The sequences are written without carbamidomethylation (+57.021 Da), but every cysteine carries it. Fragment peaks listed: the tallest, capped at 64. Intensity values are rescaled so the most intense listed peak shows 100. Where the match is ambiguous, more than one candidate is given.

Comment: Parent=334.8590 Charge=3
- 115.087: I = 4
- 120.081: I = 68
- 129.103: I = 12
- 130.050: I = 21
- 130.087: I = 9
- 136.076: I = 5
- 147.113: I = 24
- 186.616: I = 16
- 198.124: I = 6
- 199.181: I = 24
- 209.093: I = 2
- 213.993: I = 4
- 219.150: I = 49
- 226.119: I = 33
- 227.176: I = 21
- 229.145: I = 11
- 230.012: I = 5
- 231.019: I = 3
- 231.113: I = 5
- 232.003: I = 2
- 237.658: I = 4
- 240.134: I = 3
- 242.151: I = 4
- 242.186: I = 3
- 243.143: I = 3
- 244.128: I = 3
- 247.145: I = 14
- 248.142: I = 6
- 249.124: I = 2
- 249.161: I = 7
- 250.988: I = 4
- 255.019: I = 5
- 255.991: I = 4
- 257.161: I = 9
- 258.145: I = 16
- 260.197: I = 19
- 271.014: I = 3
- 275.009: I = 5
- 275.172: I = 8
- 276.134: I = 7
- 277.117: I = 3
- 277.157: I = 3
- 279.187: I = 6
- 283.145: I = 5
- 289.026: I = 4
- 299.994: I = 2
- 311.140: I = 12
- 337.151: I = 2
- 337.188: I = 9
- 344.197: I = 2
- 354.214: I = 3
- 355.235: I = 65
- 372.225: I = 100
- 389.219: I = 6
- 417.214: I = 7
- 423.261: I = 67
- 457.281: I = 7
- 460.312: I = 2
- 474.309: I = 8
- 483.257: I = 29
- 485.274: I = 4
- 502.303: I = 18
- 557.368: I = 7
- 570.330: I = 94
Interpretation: LIQFEPQK
Estimated confidence: near certain
Error: +0.6 ppm
Share of listed intensity explained: 54%
Cleavages seen: 6 of 7
Residues whose order the peaks leave open: none
Peaks accounted for: 372.225: y3; 120.081: immonium F; 355.235: b3; 226.119: PQ internal; 483.257: y4-H2O; 147.113: y1; 199.181: a2; 227.176: b2; 502.303: b4; 186.616: y3²⁺; 258.145: y2-NH3; 129.103: y1-H2O; 130.087: y1-NH3; 257.161: y2-H2O; 275.172: y2; 474.309: a4; 276.134: QF internal; 198.124: PQ-CO internal; 389.219: IQF internal; 248.142: QF-CO internal; 242.151: IQ internal; 485.274: b4-NH3; 354.214: y3-H2O; 277.117: FE internal; 249.124: FE-CO internal

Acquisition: Sample from Homo sapiens. Proteins were proteolysed with trypsin. Acquired with HCD fragmentation.